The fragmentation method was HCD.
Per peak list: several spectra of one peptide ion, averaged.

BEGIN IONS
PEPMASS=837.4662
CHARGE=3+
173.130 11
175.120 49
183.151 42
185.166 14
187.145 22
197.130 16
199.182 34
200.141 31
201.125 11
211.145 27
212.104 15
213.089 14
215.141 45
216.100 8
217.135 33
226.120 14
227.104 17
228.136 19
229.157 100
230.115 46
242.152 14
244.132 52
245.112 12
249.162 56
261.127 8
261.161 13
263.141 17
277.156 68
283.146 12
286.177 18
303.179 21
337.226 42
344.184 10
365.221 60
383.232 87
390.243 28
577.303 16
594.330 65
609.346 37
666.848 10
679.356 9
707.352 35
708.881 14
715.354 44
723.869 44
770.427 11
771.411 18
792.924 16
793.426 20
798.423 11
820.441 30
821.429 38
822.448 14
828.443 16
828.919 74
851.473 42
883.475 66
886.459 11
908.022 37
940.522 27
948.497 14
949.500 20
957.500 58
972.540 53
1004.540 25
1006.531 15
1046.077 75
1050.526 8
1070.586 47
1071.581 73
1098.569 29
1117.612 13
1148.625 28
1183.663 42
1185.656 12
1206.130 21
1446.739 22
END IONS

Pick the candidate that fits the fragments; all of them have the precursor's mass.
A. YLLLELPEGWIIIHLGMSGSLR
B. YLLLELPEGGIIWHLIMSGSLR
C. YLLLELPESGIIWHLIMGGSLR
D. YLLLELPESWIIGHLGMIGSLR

Choice A (YLLLELPEGWIIIHLGMSGSLR). Tally of matched b and y ions: 12 for A, 7 for B, 7 for C and 7 for D.

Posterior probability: 0.99
Peak annotations:
y1 175.12
a2 249.16
b2 277.16
b3 390.24
y7 707.35
y14++ 770.43
y8 820.44
y16++ 883.48
y9 957.50
y18++ 1004.54
y10 1070.59
y20++ 1117.61
y11 1183.66